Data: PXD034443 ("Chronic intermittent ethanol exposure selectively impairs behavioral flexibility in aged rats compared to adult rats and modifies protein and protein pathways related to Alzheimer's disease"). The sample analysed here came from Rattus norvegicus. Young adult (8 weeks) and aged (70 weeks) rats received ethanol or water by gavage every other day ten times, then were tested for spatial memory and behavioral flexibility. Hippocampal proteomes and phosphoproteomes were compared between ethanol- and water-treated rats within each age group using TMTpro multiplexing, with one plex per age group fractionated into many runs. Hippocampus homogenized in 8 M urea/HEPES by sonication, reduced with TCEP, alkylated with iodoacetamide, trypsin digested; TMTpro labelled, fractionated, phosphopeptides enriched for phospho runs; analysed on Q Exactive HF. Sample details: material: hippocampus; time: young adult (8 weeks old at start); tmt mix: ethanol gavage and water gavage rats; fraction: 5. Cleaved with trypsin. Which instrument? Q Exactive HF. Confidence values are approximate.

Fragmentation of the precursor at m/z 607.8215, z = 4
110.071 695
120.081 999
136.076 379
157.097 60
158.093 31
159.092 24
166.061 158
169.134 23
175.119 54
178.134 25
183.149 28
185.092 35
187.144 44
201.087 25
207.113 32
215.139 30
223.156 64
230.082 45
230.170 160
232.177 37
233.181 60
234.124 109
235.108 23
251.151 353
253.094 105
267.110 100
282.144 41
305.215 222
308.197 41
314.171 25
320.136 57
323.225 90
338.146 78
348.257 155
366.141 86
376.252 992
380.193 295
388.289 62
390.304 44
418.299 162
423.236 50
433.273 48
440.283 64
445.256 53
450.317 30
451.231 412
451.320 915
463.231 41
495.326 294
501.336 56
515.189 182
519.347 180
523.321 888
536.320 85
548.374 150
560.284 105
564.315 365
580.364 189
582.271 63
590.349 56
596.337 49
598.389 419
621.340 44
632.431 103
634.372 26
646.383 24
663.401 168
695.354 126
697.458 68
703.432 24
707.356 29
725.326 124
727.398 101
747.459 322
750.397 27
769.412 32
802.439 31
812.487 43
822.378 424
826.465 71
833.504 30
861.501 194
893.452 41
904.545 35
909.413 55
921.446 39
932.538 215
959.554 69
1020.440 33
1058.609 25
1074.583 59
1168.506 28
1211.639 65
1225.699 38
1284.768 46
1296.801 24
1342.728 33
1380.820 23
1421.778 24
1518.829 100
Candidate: IHEAIMQSPPIHDFDVFK[TMTpro]
ID confidence: almost certain
Mods: a TMTpro tag on K18
Calculated mass: 2427.2581 Da
Precursor error: -0.5 ppm
Share of listed intensity explained: 45%
From protein: Damage-control phosphatase ARMT1 (Armt1, Q6AYT5)
Order not fixed by the main ion series: I1-H2, Q7-S8, P10-I11
Peaks accounted for: y1 = 451.320; y2 = 598.389; y3 = 697.458; y4 = 812.487; y5 = 959.554; y6 = 1074.583; y7 = 1211.639; y9 = 1421.778; y10 = 1518.829; b2 = 251.151; b3 = 380.193; b4 = 451.231; b5 = 564.315; b6 = 695.354; a2 = 223.156; a4 = 423.236; a5 = 536.320; int(SPP) = 282.144; int(PPI) = 308.197; int(EAI) = 314.171; int(HEA-H2O) = 320.136; int(HEA) = 338.146; int(PPIH) = 445.256; int(PIHD) = 463.231; int(HDFD) = 515.189; int(PPIHD) = 560.284; int(PPIHDF) = 707.356; int(PIHDFD) = 725.326; immonium H = 110.071; immonium F = 120.081; cleaved tag = 305.215